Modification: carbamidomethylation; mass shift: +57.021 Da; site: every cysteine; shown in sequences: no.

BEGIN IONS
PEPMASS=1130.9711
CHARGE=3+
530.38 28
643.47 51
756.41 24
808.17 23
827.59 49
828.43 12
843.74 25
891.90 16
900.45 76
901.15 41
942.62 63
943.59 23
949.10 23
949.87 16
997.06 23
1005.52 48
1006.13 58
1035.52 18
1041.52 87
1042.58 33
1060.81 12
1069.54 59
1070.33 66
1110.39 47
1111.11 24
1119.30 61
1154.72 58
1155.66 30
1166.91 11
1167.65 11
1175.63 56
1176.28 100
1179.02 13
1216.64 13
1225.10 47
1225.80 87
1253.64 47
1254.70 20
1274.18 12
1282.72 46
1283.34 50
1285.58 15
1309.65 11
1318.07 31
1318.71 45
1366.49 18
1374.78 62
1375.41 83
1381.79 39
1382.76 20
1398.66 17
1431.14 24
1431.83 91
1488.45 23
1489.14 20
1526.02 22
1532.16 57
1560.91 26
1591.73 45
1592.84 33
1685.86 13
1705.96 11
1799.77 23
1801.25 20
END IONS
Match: IVKHAMEIIHLLTDANPIQVIVDAIINSGPR (very high)
Modifications: none; Matched intensity: 63%; Precursor neutral mass: 3389.891 Da; Order taken from the database: I1-K3, H4-I9, T13-D14, G29-R31
Fragment annotation:
y5	530.38
y6	643.47
y7	756.41
b14++	808.17
y8	827.59
y8 iso1	828.43
b15++	843.74
b16++	900.45
y9	942.62
y9 iso1	943.59
b17++	949.10
b18++	1005.52
b9	1035.52
y10	1041.52
y10 iso1	1042.58
b19++	1069.54
y21++	1110.39
b20++	1119.30
y11	1154.72
y11 iso1	1155.66
b21-H2O++	1166.91
b21++	1175.63
y22++	1179.02
b22++	1225.10
y12	1253.64
y12 iso1	1254.70
b23++	1282.72
b11	1285.58
b24++	1318.71
b25++	1374.78
y13	1381.79
y13 iso1	1382.76
b12	1398.66
b27++	1488.45
y28++	1526.02
b28++	1532.16
y15	1591.73
y15 iso1	1592.84
b15	1685.86
y16	1705.96

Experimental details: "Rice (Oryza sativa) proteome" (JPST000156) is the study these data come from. The sample analysed here came from Oryza sativa. Sample details: material: undifferentiated cultured cells; extract: tryptic digest. Proteins were proteolysed with trypsin. Instrument used: LTQ Orbitrap. Fragments were measured at unit resolution, so match them within 0.5 m/z.